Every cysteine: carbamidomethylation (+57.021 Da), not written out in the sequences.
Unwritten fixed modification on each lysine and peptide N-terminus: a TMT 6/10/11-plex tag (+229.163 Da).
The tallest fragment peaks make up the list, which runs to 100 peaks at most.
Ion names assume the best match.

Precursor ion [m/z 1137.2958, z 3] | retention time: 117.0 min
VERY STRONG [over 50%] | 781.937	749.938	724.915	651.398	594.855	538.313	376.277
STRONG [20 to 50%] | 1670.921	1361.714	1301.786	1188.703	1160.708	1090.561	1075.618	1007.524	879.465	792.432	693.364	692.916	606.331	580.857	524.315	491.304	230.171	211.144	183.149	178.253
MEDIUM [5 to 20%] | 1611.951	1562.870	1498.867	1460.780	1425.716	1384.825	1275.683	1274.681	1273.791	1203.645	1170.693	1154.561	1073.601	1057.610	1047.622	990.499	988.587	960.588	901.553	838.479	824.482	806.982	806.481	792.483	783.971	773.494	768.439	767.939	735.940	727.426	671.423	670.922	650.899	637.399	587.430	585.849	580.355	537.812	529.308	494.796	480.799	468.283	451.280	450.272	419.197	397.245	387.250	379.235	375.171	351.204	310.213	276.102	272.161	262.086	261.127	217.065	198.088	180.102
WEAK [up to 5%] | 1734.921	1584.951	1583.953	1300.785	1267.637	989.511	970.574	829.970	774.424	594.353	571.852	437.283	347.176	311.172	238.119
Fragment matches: y1 +K 376.277, y2 +D 491.304, y3 +D 606.331, y4 +S 693.364, y5 +V 792.432, y6 +S 879.465, y7 +Q 1007.524, y8 +M[+15.9949] 1154.561, y9 +I 1267.637, y11 +SA 1425.716, y14 +PLV 1734.921, b1 +K 587.430, b3 +GE 773.494, b3²⁺ 387.250, b4 +Q 901.553, b4²⁺ 451.280, b5 +S 988.587, b5²⁺ 494.796, b6 +S 1075.618, b6²⁺ 538.313, b7 +I 1188.703, b7²⁺ 594.855, b8 +I 1301.786, b8²⁺ 651.398, b9²⁺ +M[+15.9949] 724.915, b10 +N 1562.870, b10²⁺ 781.937, b11²⁺ +I 838.479, y5-H2O 774.424, y7-H2O 989.511, y7-NH3 990.499, y8-CH4SO 1090.561, y9-CH4SO 1203.645, y10-CH4SO 1274.681, y11-CH4SO 1361.714, y12-CH4SO 1460.780, y14-CH4SO 1670.921, b5-H2O 970.574, b6-H2O 1057.610, b6-H2O²⁺ 529.308, b7-H2O 1170.693, b7-H2O²⁺ 585.849, b9-CH4SO 1384.825, b10-CH4SO 1498.867, b11-CH4SO 1611.951, b11-NH3²⁺ 829.970, a5 960.588, a6 1047.622, a7 1160.708, a8 1273.791, internal IP-CO 183.149, internal IP 211.144, internal IM[+15.9949] 261.127, internal M[+15.9949]N 262.086, internal SAI 272.161, internal M[+15.9949]Q 276.102, internal PLV 310.213, internal IM[+15.9949]N 375.171, internal PLVS 397.245, internal SAIM[+15.9949] 419.197, internal PLVSA 468.283, cleaved tag 230.171, y10-CH4SO+i 1275.683
Top hit: KGEQSSIIM[+15.9949]NIPLVSAIM[+15.9949]QSVSDDK
Probability: 0.99
Precursor mass error: +5.9 ppm
Bonds covered: 20 of 24
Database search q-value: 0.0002
Source protein: IMP dehydrogenase (Dhaf_3214, B8G1I1)
Observed mass: 3408.866 Da
Residues whose order the peaks leave open: G2-E3, P12-V14, S15-A16

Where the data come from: The biological material was derived from Desulfitobacterium hafniense DCB-2. Sample details: strain: DCB-2; material: cells; extract: OFF-Gel peptide fraction; fraction: 02. Digest: trypsin. Fragmentation by HCD; spectra measured on Orbitrap Fusion Lumos.